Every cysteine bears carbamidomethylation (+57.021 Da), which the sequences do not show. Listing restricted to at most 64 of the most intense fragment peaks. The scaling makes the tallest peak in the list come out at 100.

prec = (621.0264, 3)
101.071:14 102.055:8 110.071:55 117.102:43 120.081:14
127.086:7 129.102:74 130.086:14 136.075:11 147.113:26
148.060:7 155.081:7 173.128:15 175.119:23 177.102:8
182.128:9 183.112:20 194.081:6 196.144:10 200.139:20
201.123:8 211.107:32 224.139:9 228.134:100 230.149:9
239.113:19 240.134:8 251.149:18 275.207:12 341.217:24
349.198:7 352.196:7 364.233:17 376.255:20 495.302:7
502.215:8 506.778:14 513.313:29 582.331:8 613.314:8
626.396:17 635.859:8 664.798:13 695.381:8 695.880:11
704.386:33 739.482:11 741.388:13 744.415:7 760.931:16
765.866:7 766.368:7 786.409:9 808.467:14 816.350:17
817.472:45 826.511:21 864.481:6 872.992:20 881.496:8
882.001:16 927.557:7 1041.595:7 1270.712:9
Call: VQLLHTQNTSLIHTKK (prob. 0.99)
Modified residues: none
Theoretical neutral mass: 1860.0581 Da
Precursor mass error: -0.4 ppm
Matched intensity: 73%
Neutral mass: 1860.057 Da
Peaks accounted for: 147.113 [y1]; 275.207 [y2]; 376.255 [y3]; 513.313 [y4]; 626.396 [y5]; 739.482 [y6]; 826.511 [y7]; 927.557 [y8]; 1041.595 [y9]; 1270.712 [y11]; 635.859 [y11++]; 704.386 [y12++]; 760.931 [y13++]; 817.472 [y14++]; 881.496 [y15++]; 228.134 [b2]; 341.217 [b3]; 129.102 [y1-H2O]; 130.086 [y1-NH3]; 495.302 [y4-H2O]; 695.381 [y12-H2O++]; 695.880 [y12-NH3++]; 808.467 [y14-H2O++]; 872.992 [y15-NH3++]; 211.107 [b2-NH3]; 200.139 [a2]; 173.128 [internal SL-CO]; 183.112 [internal SL-H2O]; 201.123 [internal SL]; 230.149 [internal TK]; 239.113 [internal HT]; 251.149 [internal LH]; 352.196 [internal LHT]; 364.233 [internal LLH]; 101.071 [immonium Q]; 110.071 [immonium H]; 882.001 [y15++ isotope]

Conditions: Sampled organism(s): Homo sapiens. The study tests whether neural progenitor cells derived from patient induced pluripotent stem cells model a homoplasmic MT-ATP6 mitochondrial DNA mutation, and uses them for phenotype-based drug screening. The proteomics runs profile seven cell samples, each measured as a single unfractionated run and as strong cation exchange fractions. Protein digestion was performed with trypsin. Fragmentation | HCD.